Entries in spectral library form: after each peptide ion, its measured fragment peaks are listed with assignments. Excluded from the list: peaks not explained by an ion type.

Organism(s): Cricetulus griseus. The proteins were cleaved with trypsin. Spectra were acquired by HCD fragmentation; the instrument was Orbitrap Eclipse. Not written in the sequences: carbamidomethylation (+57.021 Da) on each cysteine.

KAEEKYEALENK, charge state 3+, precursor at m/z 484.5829
173.091 [14] = int. AE-CO, 183.112 [16] = b2-NH3, 201.086 [18] = int. AE, 244.130 [18] = y2-NH3, 261.155 [56] = y2,
265.118 [14] = int. YE-CO, 293.115 [14] = int. YE, 372.189 [23] = y3-H2O, 390.196 [17] = y3, 431.203 [15] = b7-NH3^2,
440.212 [15] = b4-H2O, 475.242 [21] = b8^2, 478.907 [100] = precursor-NH3^3, 503.283 [23] = y4, 553.286 [21] = y9-H2O^2,
574.316 [67] = y5, 586.324 [27] = b5, 617.804 [27] = y10-H2O^2, 626.808 [19] = y10^2, 653.325 [20] = b11^2,
653.816 [22] = y11-NH3^2, 662.325 [81] = y11^2, 703.355 [51] = y6, 866.424 [44] = y7
Posterior probability: 99%

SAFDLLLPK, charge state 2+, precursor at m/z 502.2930
120.081 [79] = F immonium, 129.102 [8] = y1-H2O, 131.081 [100] = a2, 147.113 [7] = y1, 159.076 [42] = b2,
183.148 [3] = int. LP-CO, 191.118 [11] = int. AF-CO, 211.144 [5] = int. LP, 219.114 [4] = int. AF, 226.155 [9] = y2-H2O,
227.175 [3] = int. LL, 229.117 [4] = int. DL, 235.108 [7] = int. FD-CO, 244.165 [67] = y2, 263.102 [11] = int. FD,
342.203 [16] = int. DLL, 357.248 [14] = y3, 376.185 [14] = int. FDL, 470.333 [5] = y4, 489.270 [15] = int. FDLL,
583.417 [18] = y5, 698.443 [30] = y6, 845.508 [28] = y7
Posterior probability: 99%

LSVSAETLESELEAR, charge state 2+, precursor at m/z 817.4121
173.129 [16] = a2, 175.119 [44] = y1, 201.123 [41] = b2, 587.314 [43] = b6, 930.479 [24] = b9,
946.466 [37] = y8, 1017.504 [66] = b10, 1146.543 [100] = b11, 1259.638 [27] = b12
Posterior probability: 95%